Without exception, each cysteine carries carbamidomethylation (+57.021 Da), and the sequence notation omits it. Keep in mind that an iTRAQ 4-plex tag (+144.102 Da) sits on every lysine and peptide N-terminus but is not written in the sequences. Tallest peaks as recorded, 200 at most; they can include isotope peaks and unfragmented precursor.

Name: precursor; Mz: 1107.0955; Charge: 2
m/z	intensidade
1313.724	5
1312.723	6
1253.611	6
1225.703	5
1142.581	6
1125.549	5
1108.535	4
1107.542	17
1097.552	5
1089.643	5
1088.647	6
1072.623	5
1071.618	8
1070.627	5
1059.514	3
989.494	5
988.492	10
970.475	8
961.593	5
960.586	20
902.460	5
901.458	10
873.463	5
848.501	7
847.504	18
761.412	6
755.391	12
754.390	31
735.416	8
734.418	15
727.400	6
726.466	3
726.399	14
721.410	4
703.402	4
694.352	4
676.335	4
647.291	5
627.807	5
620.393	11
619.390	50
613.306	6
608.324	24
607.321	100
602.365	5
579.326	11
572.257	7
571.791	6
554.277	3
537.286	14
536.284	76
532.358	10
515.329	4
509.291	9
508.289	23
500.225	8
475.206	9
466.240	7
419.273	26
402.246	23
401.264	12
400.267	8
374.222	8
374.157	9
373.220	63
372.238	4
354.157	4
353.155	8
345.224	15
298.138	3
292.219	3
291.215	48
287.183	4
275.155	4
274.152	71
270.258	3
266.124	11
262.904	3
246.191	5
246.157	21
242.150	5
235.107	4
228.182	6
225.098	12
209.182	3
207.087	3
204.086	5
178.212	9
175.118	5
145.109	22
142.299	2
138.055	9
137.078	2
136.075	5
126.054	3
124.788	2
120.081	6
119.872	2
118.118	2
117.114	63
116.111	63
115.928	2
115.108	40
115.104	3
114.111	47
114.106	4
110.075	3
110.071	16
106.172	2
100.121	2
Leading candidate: EVYAFFSHQLLDSLQK, secure, 99%
Mass error: -0.3 ppm
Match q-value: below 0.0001
Neutral mass: 2212.176 Da
Peak annotations:
* 607.32 = b(4)
* 536.28 = b(3)
* 274.15 = b(1)
* 373.22 = b(2)
* 117.11 = reporter ion
* 116.11 = reporter ion
* 619.39 = y(4)
* 291.22 = y(1)
* 114.11 = reporter ion
* 115.11 = reporter ion
* 754.39 = b(5)
* 419.27 = y(2)
* 608.32 = b(4) isotope
* 508.29 = a(3)
* 402.25 = y(2)-NH3
* 145.11 = whole tag
* 246.16 = a(1)
* 960.59 = y(7)
* 847.50 = y(6)
* 110.07 = H immonium
* 345.22 = a(2)
* 734.42 = y(5)
* 537.29 = b(3) isotope
* 726.40 = a(5)
* 225.10 = int SH
* 401.26 = y(2)-H2O
* 755.39 = b(5) isotope
* 579.33 = a(4)
* 266.12 = int HQ
* 620.39 = y(4) isotope
* 901.46 = b(6)
* 532.36 = y(3)
* 988.49 = b(7)
* 509.29 = a(3) isotope
* 500.23 = int FSHQ
* 353.16 = int SHQ
* 735.42 = y(5) isotope
* 374.22 = b(2) isotope
* 970.48 = b(7)-H2O
* 1071.62 = y(8)-NH3
* 466.24 = int SHQL
* 848.50 = y(6) isotope
* 120.08 = F immonium
* 727.40 = a(5) isotope
* 1088.65 = y(8)
* 1253.61 = b(9)
* 1225.70 = y(9)
* 1125.55 = b(8)
* 902.46 = b(6) isotope
* 602.37 = y(4)-NH3
* 136.08 = Y immonium
* 242.15 = int QL
* 1072.62 = y(8)-NH3 isotope
* 989.49 = b(7) isotope
* 1089.64 = y(8) isotope
* 1070.63 = y(8)-H2O
* 1097.55 = a(8)
* 961.59 = y(7) isotope
* 873.46 = a(6)
* 354.16 = int SHQ isotope
* 515.33 = y(3)-NH3
* 235.11 = int YA
* 114.11 = reporter ion
* 275.16 = b(1) isotope
* 115.10 = reporter ion
* 554.28 = b(8)-H2O²⁺
* 207.09 = int SH-H2O
* 292.22 = y(1) isotope
* 118.12 = reporter ion isotope

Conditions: The sample was sourced from Mus musculus. Recorded for this sample: material: sperm; itraq mix: Cmtm4 knockout and wild type. The proteins were cleaved with trypsin. The mass spectrometer was Q Exactive.